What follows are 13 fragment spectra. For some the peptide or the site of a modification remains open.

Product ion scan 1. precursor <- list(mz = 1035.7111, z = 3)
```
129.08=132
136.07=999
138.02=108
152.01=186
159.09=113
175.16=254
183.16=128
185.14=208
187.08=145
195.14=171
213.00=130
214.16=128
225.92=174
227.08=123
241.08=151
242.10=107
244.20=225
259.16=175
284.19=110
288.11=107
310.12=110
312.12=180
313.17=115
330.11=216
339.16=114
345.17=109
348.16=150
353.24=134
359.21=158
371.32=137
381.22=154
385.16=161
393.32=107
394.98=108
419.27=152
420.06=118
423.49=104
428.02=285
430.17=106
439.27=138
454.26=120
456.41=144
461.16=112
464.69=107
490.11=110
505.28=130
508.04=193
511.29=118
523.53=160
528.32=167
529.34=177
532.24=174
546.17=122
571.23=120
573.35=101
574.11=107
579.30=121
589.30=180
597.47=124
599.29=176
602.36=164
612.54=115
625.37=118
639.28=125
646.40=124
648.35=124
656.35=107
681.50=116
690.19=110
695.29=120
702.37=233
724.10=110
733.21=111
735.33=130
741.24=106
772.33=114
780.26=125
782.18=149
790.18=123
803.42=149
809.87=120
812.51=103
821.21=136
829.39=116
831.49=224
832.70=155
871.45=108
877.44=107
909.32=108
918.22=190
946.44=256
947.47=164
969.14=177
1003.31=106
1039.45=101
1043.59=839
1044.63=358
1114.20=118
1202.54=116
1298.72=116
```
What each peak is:
1043.59: y9
1044.63: y9 M+1
946.44: y8
175.16: y1
702.37: y6
244.20: b2
831.49: y7
359.21: y3
439.27: b8-H3PO4++
371.32: b6++
1202.54: b20++
877.44: b8-H3PO4
741.24: b6
1003.31: parent-H3PO4+++
573.35: y5
Sequence: RSS[Phospho]SNESFS[Phospho]SNQS[Phospho]ADS[Phospho]APDEETLALR [10%]; or RSS[Phospho]SNESFS[Phospho]S[Phospho]NQSADS[Phospho]APDEETLALR [10%]; or RS[Phospho]SSNESFS[Phospho]SNQS[Phospho]ADS[Phospho]APDEETLALR [10%]; or RS[Phospho]SSNESFS[Phospho]S[Phospho]NQSADS[Phospho]APDEETLALR [5%]

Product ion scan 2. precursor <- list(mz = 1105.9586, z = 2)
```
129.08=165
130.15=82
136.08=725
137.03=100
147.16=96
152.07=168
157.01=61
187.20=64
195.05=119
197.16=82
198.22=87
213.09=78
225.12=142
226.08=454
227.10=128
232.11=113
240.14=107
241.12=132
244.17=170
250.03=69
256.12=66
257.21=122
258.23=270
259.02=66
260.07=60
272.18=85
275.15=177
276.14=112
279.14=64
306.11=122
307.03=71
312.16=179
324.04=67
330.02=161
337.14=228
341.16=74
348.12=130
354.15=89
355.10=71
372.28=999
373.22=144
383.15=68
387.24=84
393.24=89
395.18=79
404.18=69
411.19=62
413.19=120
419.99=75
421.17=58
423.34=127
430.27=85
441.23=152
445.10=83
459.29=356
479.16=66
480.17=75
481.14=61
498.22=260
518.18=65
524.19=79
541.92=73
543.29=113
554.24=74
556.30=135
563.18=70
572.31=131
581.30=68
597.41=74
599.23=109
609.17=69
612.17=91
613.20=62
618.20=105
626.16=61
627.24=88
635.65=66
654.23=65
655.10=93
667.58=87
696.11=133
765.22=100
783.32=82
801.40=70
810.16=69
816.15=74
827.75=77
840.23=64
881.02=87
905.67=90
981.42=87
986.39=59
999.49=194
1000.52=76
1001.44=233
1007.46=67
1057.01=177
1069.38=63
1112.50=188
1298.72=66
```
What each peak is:
372.28: y3
459.29: y4
498.22: b5
1001.44: y9
999.49: b10-H3PO4
1112.50: b11-H3PO4
1057.01: parent-H3PO4++
275.15: y2
129.08: y1-H2O
441.23: b4
373.22: y3 M+1
572.31: y5
257.21: y2-H2O
413.19: a4
599.23: a6
147.16: y1
905.67: y17-H3PO4++
354.15: y3-H2O
627.24: b6
783.32: b8-H2O
1000.52: b10-H3PO4 M+1
480.17: b5-H2O
801.40: b8
609.17: b6-H2O
1069.38: a10
Sequence: SESHGESSS[Phospho]ELGEQDLSPQK [55%]; or SESHGES[Phospho]SSELGEQDLSPQK [25%]; or SESHGESS[Phospho]SELGEQDLSPQK [15%]
From protein: NAC-alpha domain-containing protein 1 (Nacad, Q5SWP3)

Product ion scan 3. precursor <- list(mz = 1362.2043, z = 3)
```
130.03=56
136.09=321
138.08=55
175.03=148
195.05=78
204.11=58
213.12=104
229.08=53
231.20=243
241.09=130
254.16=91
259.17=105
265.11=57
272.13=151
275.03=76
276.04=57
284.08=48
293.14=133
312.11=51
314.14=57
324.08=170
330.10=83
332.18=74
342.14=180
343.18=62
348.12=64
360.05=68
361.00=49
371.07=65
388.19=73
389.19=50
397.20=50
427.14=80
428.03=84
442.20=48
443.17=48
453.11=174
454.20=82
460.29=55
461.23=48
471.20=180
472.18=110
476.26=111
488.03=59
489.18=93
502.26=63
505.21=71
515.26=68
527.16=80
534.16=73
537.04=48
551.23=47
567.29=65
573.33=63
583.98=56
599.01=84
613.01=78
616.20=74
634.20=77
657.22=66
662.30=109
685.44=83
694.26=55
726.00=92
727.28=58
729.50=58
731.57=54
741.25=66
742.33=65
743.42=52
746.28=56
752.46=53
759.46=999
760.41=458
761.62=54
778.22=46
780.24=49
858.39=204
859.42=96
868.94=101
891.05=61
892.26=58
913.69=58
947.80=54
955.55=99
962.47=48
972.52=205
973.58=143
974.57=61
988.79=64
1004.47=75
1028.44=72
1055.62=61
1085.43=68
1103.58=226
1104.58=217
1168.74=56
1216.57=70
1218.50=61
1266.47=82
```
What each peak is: no assignments
Sequence: none found

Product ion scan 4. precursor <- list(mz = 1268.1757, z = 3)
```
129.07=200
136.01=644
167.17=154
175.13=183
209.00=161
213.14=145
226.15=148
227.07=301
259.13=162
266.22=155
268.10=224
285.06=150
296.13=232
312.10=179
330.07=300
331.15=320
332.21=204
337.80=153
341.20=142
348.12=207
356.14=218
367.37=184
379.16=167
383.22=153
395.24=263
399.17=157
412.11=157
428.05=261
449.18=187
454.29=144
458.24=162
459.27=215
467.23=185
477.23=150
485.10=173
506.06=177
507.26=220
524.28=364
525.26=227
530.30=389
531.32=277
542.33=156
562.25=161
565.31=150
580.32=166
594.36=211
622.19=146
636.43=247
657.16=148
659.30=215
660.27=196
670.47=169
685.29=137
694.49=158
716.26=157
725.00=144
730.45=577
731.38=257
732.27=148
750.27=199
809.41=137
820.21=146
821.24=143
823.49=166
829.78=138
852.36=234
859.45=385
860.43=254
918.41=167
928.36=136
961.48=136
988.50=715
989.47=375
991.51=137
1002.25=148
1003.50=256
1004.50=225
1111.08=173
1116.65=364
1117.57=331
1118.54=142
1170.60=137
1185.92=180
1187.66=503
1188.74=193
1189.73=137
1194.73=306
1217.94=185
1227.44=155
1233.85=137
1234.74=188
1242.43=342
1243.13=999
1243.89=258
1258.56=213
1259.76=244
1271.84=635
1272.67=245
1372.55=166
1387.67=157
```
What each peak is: no assignments
Sequence: unassigned

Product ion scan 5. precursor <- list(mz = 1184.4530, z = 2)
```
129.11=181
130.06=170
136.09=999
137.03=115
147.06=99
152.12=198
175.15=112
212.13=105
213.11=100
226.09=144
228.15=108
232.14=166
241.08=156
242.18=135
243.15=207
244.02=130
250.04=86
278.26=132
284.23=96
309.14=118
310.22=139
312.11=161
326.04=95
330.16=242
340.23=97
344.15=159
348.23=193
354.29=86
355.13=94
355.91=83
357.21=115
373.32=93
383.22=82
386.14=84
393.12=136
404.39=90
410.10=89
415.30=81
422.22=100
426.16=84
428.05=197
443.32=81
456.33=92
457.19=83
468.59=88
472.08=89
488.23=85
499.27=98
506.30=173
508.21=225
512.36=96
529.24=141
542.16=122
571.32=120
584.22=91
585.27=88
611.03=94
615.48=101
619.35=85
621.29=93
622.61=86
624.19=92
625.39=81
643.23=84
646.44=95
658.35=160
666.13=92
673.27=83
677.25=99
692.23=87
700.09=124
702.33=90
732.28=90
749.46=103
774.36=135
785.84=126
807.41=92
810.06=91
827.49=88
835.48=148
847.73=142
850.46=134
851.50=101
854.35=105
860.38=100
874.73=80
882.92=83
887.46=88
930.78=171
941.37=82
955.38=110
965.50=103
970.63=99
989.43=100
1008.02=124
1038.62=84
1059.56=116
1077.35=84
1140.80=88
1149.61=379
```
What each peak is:
1149.61: y10
129.11: y1-H2O
506.30: y4
241.08: b2-H2O
393.12: y3
850.46: y7
278.26: y2
749.46: y6
965.50: y8
147.06: y1
355.13: b3-H2O
373.32: b3
621.29: y5
584.22: b5-H2O
Sequence: EENQTGPT[Phospho]TT[Phospho]PSDTQDLDMK [35%]; or EENQTGPTT[Phospho]T[Phospho]PSDTQDLDMK [25%]; or EENQTGPT[Phospho]T[Phospho]TPSDTQDLDMK [10%]; or EENQT[Phospho]GPTTT[Phospho]PSDTQDLDMK [10%]
From protein: Paralemmin-1 (Palm, Q9Z0P4)

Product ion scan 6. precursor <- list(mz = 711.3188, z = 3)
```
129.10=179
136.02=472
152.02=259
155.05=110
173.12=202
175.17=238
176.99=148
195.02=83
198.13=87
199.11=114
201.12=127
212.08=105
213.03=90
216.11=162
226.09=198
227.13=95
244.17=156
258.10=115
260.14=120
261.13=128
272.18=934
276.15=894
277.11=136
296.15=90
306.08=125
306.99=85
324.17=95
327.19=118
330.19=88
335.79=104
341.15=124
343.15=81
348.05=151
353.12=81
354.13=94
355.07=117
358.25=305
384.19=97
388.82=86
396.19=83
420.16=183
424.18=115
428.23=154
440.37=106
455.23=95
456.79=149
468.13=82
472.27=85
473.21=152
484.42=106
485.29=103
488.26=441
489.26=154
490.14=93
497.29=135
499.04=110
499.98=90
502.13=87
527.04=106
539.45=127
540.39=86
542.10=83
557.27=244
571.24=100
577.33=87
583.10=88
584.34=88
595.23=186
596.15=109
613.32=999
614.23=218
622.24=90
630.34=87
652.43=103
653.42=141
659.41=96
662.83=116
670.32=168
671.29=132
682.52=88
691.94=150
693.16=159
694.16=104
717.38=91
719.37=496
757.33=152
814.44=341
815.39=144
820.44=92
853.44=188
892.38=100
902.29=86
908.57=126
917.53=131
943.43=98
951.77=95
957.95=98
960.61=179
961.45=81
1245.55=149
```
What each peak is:
276.15: y2
488.26: y4
814.44: y8-H3PO4
557.27: y5-H3PO4
175.17: y1
173.12: a2
670.32: y6-H3PO4
489.26: y4 M+1
757.33: y7-H3PO4
815.39: y8-H3PO4 M+1
497.29: b5-H2O
917.53: b9 or y18-H3PO4++
201.12: b2
652.43: b6
943.43: y9-H3PO4
902.29: y17++
Sequence: LSQSVHHGASSEGSLS[Phospho]PDTR [98%]
Modified residues: phosphorylation on S16
Calculated mass: 2130.9331 Da
Error: +0.7 ppm
From protein: Actin-binding protein WASF3 (Wasf3, Q8VHI6)
Residues whose order the peaks leave open: L1-S2, S4-H6, H7-S16, P17-D18

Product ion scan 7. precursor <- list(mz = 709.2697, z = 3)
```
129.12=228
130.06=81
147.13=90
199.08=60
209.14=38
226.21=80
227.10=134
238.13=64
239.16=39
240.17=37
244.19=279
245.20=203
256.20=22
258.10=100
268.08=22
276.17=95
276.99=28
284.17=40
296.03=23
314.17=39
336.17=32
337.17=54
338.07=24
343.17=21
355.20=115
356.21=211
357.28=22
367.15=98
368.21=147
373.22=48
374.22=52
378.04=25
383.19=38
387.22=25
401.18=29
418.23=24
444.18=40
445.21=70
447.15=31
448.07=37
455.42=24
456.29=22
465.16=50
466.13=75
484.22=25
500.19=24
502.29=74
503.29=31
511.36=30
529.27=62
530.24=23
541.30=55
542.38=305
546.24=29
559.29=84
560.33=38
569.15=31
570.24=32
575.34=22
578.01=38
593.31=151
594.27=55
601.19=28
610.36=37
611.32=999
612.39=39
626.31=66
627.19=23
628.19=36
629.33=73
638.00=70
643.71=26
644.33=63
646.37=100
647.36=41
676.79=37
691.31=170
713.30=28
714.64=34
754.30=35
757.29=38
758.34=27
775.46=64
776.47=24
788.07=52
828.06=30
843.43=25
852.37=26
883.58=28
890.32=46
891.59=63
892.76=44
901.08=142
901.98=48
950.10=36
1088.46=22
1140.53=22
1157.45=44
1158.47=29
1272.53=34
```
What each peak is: no assignments
Sequence: not identified

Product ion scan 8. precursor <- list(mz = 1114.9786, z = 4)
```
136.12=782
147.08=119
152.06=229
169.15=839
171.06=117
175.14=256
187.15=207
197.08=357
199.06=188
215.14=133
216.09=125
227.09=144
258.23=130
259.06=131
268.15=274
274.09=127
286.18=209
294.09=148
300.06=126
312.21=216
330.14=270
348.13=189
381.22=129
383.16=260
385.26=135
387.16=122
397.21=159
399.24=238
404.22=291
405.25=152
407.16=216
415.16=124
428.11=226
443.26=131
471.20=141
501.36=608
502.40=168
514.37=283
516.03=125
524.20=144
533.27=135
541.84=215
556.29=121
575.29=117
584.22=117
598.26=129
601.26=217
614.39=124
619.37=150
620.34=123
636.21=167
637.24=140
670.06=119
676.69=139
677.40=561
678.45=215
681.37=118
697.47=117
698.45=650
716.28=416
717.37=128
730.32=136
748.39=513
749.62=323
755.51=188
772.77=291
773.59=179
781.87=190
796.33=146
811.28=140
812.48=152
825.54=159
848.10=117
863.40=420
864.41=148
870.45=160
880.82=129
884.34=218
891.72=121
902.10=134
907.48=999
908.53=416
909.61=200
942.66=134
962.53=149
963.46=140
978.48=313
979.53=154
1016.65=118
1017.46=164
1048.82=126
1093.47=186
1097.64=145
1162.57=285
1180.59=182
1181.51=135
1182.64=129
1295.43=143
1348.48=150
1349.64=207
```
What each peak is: no assignments
Sequence: none found

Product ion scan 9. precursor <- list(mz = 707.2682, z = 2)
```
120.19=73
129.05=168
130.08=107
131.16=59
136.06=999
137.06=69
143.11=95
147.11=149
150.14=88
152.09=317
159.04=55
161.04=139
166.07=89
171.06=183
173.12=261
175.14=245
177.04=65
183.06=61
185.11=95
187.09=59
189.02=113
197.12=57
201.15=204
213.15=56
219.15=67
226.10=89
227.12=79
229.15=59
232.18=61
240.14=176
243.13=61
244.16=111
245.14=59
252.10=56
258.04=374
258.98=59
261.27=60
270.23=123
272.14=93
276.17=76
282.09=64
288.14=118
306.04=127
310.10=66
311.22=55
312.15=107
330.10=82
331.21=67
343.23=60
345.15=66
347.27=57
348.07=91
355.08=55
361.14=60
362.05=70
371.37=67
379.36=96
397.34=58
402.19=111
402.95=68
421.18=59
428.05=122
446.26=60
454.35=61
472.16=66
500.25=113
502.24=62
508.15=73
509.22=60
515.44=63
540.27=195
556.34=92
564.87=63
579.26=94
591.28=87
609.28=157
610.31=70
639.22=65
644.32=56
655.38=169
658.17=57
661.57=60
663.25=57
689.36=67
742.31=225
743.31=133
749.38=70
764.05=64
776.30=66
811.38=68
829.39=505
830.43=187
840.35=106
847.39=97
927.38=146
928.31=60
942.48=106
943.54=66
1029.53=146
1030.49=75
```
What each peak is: no assignments
Sequence: no confident match

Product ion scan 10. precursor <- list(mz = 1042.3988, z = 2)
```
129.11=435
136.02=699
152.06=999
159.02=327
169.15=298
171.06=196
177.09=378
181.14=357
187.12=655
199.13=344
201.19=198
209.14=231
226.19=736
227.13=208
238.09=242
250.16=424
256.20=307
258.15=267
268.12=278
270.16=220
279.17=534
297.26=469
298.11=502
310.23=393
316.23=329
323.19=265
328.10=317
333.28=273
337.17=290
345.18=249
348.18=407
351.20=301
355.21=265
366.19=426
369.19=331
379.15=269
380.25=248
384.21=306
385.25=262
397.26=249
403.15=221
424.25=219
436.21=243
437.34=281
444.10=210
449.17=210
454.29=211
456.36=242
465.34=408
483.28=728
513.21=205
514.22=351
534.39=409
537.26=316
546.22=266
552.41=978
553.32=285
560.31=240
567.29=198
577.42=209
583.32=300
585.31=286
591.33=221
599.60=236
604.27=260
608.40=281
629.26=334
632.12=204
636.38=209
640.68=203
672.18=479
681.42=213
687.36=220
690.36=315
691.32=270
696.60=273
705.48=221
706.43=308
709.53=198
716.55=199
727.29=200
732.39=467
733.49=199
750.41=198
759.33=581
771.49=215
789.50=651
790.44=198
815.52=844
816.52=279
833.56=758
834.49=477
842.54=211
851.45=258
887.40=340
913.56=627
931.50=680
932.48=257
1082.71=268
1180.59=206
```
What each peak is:
552.41: b6-H3PO4
226.19: b2
483.28: b5
279.17: b3-H2O
672.18: y7-H3PO4
297.26: b3
366.19: b4-H2O
465.34: b5-H2O
177.09: y2
384.21: b4
553.32: b6-H3PO4 M+1
851.45: b9-H3PO4
345.18: y4-H2O
209.14: b2-NH3
750.41: b8-H3PO4
Sequence: KPASVS[Phospho]PTTPTS[Phospho]PT[Phospho]EGEAS [20%]; or KPASVS[Phospho]PTT[Phospho]PTSPT[Phospho]EGEAS [20%]; or KPASVS[Phospho]PTT[Phospho]PTS[Phospho]PTEGEAS [15%]; or KPASVS[Phospho]PTTPT[Phospho]SPT[Phospho]EGEAS [5%]

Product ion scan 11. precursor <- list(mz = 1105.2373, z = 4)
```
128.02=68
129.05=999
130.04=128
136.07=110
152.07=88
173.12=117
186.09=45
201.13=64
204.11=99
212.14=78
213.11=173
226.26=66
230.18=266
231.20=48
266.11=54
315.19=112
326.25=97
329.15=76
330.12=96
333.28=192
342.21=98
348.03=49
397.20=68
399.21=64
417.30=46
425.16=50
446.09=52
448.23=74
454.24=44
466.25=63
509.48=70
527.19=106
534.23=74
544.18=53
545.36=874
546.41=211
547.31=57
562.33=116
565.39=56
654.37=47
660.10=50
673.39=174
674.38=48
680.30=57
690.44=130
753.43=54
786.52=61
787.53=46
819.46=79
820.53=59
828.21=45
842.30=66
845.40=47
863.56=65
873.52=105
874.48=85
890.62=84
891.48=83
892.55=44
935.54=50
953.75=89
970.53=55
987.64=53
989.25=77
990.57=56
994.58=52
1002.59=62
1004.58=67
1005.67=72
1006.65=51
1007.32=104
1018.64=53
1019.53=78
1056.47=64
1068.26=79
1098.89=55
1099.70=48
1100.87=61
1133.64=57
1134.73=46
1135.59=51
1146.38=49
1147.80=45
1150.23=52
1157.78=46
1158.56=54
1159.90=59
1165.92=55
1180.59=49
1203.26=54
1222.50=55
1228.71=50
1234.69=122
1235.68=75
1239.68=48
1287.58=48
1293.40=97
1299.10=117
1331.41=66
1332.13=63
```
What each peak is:
129.05: y1-H2O
545.36: y5
546.41: y5 M+1
333.28: y3
673.39: y6
1234.69: y11
173.12: a2
315.19: y3-H2O
136.07: immonium Y
873.52: y8
204.11: y2
1293.40: y33+++
953.75: y24+++
890.62: b8
1235.68: y11 M+1
448.23: y4
201.13: b2
1002.59: y9
786.52: y7
1133.64: y10
753.43: b7
1018.64: b9
1135.59: y20++
654.37: b6
1134.73: y10 M+1
1147.80: b10
Sequence: VTKPDLVHQEAVDKEES[Phospho]YES[Phospho]SGEHESLTMESLKPDEGK [20%]; or VTKPDLVHQEAVDKEESYES[Phospho]SGEHES[Phospho]LTMESLKPDEGK [15%]; or VTKPDLVHQEAVDKEESYESS[Phospho]GEHES[Phospho]LTMESLKPDEGK [15%]; or VTKPDLVHQEAVDKEESYES[Phospho]S[Phospho]GEHESLTMESLKPDEGK [10%]

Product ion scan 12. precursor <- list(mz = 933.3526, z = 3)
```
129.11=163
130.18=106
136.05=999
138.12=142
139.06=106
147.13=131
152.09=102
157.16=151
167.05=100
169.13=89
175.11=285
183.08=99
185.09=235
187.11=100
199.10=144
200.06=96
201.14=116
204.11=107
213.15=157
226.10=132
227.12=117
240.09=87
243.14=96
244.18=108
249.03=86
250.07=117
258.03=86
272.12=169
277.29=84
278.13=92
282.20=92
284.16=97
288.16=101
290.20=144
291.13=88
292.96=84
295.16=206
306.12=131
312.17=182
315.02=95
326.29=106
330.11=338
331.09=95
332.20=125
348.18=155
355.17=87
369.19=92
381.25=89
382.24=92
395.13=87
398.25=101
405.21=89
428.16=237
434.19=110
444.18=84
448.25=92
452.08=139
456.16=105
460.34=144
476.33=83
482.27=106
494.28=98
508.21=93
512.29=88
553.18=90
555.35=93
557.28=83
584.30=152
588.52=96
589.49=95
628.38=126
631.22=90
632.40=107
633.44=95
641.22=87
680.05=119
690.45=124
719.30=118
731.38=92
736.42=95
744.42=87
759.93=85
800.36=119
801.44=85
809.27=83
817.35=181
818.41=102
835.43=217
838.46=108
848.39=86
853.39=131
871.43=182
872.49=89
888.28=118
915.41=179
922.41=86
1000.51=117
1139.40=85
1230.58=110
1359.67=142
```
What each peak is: no assignments
Sequence: no confident match

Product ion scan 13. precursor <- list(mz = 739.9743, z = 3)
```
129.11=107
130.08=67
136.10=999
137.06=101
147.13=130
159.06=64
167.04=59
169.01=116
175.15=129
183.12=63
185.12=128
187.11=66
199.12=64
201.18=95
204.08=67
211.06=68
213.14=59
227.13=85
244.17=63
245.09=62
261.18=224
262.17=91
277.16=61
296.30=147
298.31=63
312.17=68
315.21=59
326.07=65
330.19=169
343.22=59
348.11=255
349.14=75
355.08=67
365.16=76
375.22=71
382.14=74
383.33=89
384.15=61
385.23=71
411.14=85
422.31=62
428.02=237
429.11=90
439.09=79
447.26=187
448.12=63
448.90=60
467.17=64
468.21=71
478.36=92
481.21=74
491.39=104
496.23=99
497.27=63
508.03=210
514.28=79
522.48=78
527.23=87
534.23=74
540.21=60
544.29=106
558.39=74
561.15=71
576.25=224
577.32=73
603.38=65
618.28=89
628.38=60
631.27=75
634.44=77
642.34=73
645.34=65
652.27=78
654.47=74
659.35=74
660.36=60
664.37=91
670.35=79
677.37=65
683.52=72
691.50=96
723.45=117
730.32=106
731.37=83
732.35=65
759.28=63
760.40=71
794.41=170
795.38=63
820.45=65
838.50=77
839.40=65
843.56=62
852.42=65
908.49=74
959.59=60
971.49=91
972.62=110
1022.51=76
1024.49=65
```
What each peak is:
261.18: y3
576.25: y5 or y10++
447.26: y4
794.41: y7
147.13: y1
185.12: b2
723.45: y6
129.11: y1-H2O
496.23: b5-H2O
670.35: b7-H3PO4
514.28: b5
838.50: b9-H3PO4
1022.51: y9
760.40: y14-H3PO4++
204.08: y2
187.11: y2-NH3
677.37: y12++
159.06: immonium W
244.17: y3-NH3
795.38: y7 M+1
448.12: y4 M+1
Sequence: SPESLSS[Phospho]PAMEDLAM[Oxidation]EWGGK [85%]; or SPESLS[Phospho]SPAMEDLAM[Oxidation]EWGGK [10%]
Modified residues: phosphorylation on S7 and oxidation on M15
Calculated mass: 2216.9007 Da
Error: +0.2 ppm
From protein: Microtubule-associated protein 1A (Map1a, Q9QYR6)
Residues whose order the peaks leave open: S1-P2, E3-L5, S6-P8, A9-E11, D12-L13, M15-E16

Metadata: Material from Mus musculus was analysed. Acquired on Orbitrap Fusion Lumos. Fragment masses are of low resolution, good to about 0.5 m/z.